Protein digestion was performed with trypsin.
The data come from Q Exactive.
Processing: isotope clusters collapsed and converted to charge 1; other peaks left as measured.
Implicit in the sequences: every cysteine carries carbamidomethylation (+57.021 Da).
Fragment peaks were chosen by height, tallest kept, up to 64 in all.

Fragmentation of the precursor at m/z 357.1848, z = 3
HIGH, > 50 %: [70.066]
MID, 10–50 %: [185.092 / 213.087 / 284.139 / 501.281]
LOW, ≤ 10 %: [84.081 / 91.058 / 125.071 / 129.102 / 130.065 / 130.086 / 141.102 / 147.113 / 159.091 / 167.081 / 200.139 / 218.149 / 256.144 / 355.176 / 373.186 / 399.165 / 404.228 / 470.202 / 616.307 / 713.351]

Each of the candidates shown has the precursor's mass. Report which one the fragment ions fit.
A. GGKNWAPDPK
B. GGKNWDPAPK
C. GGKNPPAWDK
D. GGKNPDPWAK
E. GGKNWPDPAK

Option D. Per candidate, the matched b and y ions number 2 for A, 2 for B, 3 for C, 5 for D and 3 for E.

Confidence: confident, 99%
Assignments:
m/z 70.066: Imm-P
m/z 185.092: int(PD-CO)
m/z 501.281: y4
m/z 213.087: int(PD)
m/z 284.139: int(PW)
m/z 218.149: y2
m/z 129.102: y1-H2O
m/z 256.144: int(PW-CO)
m/z 147.113: y1
m/z 84.081: Imm-K-NH3
m/z 355.176: int(PWA)
m/z 130.086: y1-NH3
m/z 159.091: Imm-W
m/z 404.228: y3
m/z 616.307: y5
m/z 399.165: int(DPW)
m/z 200.139: y2-H2O
m/z 470.202: int(DPWA)